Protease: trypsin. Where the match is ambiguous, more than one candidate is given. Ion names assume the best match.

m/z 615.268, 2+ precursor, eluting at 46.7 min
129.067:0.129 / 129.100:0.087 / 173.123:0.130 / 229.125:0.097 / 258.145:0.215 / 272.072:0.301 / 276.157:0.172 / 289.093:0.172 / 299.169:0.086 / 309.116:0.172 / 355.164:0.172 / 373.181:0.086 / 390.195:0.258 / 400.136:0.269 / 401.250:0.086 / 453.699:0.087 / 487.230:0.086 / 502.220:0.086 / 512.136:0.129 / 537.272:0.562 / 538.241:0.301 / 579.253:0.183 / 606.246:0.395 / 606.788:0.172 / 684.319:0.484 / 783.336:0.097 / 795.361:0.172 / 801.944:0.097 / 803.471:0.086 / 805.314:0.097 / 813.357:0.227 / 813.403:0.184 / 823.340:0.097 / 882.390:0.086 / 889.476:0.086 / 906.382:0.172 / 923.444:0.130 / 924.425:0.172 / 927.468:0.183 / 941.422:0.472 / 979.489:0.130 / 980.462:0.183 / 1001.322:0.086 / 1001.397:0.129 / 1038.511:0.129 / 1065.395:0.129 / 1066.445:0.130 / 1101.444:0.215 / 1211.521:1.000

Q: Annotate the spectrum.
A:
| m/z | ion |
|---|---|
| 276.16 | y2 +EK |
| 390.20 | y3 +N |
| 537.27 | y4 +F |
| 684.32 | y5 +F |
| 813.36 | y6 +E |
| 941.42 | y7 +Q |
| 1101.44 | y8 +C[+57.0215] |
| 289.09 | b2 +QC[+57.0215] |
| 129.10 | y1-H2O |
| 258.15 | y2-H2O |
| 795.36 | y6-H2O |
| 923.44 | y7-H2O |
| 924.43 | y7-NH3 |
| 272.07 | b2-NH3 |
| 400.14 | b3-NH3 |
| 1065.40 | b8-H2O |
| 606.25 | precursor-H2O²⁺ |

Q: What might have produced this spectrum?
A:
1. QC[+57.0215]QEFFNEK (prob. 99%)